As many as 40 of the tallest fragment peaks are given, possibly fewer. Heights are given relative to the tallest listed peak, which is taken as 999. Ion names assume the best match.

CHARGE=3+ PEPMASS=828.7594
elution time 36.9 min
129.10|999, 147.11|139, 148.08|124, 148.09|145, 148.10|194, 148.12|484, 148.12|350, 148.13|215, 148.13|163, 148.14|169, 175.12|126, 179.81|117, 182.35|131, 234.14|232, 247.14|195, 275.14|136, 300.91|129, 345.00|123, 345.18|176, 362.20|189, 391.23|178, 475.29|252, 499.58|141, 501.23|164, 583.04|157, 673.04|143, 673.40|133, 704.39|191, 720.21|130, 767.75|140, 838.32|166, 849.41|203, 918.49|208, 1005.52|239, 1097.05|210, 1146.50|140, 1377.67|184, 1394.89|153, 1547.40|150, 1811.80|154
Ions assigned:
129.10 → y1-H2O
147.11 → y1
234.14 → y2
275.14 → b2-NH3
345.18 → y3-NH3
362.20 → y3
391.23 → b3
475.29 → y4
704.39 → y6
918.49 → y8
1005.52 → y9
1377.67 → y12-NH3
Proposed peptides:
#1 KYVVDDEKLQNFSVDTQLQSK [0.99]
Modifications: none; Monoisotopic mass: 2483.2544 Da; Error: +0.8 ppm; Bonds covered: 8 of 20; Organism: Escherichia coli; Order taken from the database: K1-V3, V4-F12, V14-D15, T16-Q17

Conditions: The sample was obtained from Escherichia coli. E. coli K-12 lysate SEC-fractionated, crosslinked with DSS, pooled, reduced/alkylated, LysC/trypsin digested, SCX and hSAX fractionated; nano-RP C18 50 cm LC, Q Exactive HF (or Fusion Lumos), top10 stepped-HCD, precursors z=3-6. The sample: material: Fanconi anaemia monoubiquitin ligase complex; extract: SCX fractionation; fraction: SCX 25 to 28. The proteins underwent trypsin digestion.